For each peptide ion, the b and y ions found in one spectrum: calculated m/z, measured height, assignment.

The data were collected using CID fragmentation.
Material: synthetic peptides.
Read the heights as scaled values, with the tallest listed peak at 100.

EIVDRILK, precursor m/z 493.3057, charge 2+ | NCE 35
743.477 : 100.0 = y6, 529.382 : 69.2 = y4
839.499 : 61.5 = b7, 372.242 : 46.1 = y6^2+
428.784 : 46.1 = y7^2+, 457.229 : 38.5 = b4
644.409 : 38.5 = y5, 726.414 : 30.8 = b6
243.134 : 23.1 = b2, 147.113 : 15.4 = y1
260.197 : 15.4 = y2

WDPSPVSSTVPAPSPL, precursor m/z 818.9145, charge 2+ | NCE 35
581.329 : 100.0 = y6, 1056.500 : 88.0 = b10
413.239 : 17.0 = y4, 1224.589 : 16.0 = b12
680.398 : 13.0 = y7, 769.352 : 12.0 = b7
957.431 : 10.0 = b9, 682.320 : 9.0 = b6
781.445 : 8.0 = y8, 868.477 : 8.0 = y9
955.509 : 8.0 = y10, 583.251 : 6.0 = b5
1408.674 : 5.0 = b14, 486.198 : 4.0 = b4
856.384 : 4.0 = b8, 1151.631 : 3.0 = y12
1153.552 : 2.0 = b11, 484.277 : 1.0 = y5

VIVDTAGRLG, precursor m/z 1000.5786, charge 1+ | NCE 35
574.331 : 100.0 = y6, 812.462 : 39.0 = b8
925.547 : 10.0 = b9, 689.358 : 5.0 = y7
473.283 : 4.0 = y5, 656.361 : 3.0 = b7
402.246 : 2.0 = y4, 528.303 : 2.0 = b5
599.340 : 2.0 = b6, 788.426 : 2.0 = y8
345.224 : 1.0 = y3, 427.255 : 1.0 = b4
901.510 : 1.0 = y9

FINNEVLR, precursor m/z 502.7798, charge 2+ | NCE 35
744.400 : 100.0 = y6, 261.160 : 19.0 = b2
387.271 : 10.0 = y3, 630.357 : 10.0 = y5
288.203 : 8.0 = y2, 175.119 : 5.0 = y1
516.314 : 5.0 = y4, 375.203 : 4.0 = b3
429.246 : 4.0 = y7^2+, 618.288 : 4.0 = b5
372.704 : 3.0 = y6^2+, 717.357 : 3.0 = b6
830.441 : 3.0 = b7, 857.484 : 3.0 = y7
489.246 : 2.0 = b4